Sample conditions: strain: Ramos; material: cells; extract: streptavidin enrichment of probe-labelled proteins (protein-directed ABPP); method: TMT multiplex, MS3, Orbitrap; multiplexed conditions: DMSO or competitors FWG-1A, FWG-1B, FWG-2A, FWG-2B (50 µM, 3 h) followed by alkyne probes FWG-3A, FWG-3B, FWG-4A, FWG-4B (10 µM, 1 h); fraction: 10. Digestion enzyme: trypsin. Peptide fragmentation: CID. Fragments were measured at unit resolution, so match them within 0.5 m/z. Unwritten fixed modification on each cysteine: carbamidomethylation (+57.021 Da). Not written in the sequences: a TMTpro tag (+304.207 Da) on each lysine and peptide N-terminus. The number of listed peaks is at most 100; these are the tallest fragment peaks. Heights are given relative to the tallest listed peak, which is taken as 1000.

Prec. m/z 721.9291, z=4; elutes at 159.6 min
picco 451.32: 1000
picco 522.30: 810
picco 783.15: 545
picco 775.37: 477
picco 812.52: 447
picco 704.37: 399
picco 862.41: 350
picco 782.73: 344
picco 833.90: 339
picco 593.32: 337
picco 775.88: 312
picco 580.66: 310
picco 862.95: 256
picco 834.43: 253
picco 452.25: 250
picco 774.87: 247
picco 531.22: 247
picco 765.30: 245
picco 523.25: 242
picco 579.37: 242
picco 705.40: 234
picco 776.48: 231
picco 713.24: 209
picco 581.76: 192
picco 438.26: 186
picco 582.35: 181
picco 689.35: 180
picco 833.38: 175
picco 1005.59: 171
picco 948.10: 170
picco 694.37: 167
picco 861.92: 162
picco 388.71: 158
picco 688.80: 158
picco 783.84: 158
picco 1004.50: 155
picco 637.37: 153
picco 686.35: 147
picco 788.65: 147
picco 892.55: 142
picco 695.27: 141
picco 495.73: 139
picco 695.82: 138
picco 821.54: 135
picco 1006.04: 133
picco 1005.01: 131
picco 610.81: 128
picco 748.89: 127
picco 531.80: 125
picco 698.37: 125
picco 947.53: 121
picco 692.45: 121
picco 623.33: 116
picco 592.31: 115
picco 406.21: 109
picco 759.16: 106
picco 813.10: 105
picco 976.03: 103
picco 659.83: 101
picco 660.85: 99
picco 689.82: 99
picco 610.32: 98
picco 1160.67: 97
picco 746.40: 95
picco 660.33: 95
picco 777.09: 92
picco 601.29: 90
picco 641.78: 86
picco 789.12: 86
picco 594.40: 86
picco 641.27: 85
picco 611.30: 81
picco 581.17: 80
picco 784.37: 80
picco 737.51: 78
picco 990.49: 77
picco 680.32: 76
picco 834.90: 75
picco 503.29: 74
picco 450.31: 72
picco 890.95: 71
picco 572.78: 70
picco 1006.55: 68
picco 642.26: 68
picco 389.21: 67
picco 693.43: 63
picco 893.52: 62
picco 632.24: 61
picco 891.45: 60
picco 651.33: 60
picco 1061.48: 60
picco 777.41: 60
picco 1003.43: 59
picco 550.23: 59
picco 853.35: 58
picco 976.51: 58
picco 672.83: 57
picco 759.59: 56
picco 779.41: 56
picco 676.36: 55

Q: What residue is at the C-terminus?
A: K (lysine).

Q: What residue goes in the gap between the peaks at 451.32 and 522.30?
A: With a residue mass of 71.04, alanine (A) matches the gap of 70.98.

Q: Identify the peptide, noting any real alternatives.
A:
1. TPPPELLQTLTAVGGIGQLTAAK (confidence 0.99)

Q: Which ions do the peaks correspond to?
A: 451.32 = y1+; 522.30 = y2+; 862.41 = b14++; 833.90 = b13++; 593.32 = y3+; 452.25 = y1+ isotope; 523.25 = y2+ isotope; 694.37 = y4+; 406.21 = b1+; 659.83 = y11++; 594.40 = y3+ isotope; 503.29 = b2+; 676.36 = y4-H2O+

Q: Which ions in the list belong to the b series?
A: b1, b2, b13 and b14.

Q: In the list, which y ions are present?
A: y1, y2, y3, y4 and y11.